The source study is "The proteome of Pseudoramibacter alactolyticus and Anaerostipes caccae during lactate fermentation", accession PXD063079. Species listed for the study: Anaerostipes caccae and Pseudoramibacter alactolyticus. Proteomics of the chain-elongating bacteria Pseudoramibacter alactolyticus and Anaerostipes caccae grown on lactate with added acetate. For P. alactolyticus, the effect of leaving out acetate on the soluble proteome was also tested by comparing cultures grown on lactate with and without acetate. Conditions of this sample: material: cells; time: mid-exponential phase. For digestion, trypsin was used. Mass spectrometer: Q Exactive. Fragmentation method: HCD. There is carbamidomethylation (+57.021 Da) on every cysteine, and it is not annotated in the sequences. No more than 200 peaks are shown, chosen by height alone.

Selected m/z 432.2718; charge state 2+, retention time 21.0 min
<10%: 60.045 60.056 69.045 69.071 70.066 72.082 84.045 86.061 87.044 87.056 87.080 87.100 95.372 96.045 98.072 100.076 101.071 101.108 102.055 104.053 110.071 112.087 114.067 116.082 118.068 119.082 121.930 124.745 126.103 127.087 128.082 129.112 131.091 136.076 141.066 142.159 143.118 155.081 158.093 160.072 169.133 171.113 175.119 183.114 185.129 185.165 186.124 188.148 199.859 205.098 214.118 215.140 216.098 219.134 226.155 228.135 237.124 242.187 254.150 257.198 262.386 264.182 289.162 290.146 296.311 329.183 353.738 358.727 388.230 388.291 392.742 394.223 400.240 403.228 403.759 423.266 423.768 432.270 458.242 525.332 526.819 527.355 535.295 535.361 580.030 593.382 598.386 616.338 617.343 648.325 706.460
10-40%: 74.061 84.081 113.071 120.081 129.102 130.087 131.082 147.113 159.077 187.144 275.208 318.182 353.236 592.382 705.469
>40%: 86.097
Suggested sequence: GTLGFLKK (confidence 99%)
Precursor error: +1.6 ppm
Share of listed intensity explained: 70%
Bonds covered: 7 of 7
Source protein: Glucose-1-phosphate adenylyltransferase, GlgD subunit (glgD, B0M9V9)
Species: Anaerostipes caccae
Marked peaks: {"86.097": "immonium L/I", "592.382": "y5", "129.102": "y1-H2O", "187.144": "internal TL-CO", "74.061": "immonium T", "131.082": "a2", "159.077": "b2", "147.113": "y1", "84.081": "immonium K-NH3", "705.469": "y6", "130.087": "y1-NH3", "353.236": "y6 2+", "318.182": "internal LGF", "275.208": "y2", "120.081": "immonium F", "254.150": "b3-H2O", "242.187": "internal LK", "215.140": "internal TL", "188.148": "internal TL-CO isotope", "423.266": "parent-H2O 2+", "593.382": "y5 isotope", "141.066": "b2-H2O", "432.270": "parent 2+", "535.361": "y4", "388.291": "y3", "171.113": "internal LG", "329.183": "b4", "403.759": "y7 2+", "143.118": "internal LG-CO", "257.198": "y2-H2O", "205.098": "internal GF", "353.738": "y6 2+ isotope", "458.242": "b5-H2O", "101.108": "immonium K", "131.091": "y1-NH3 isotope", "423.768": "parent-H2O 2+ isotope"}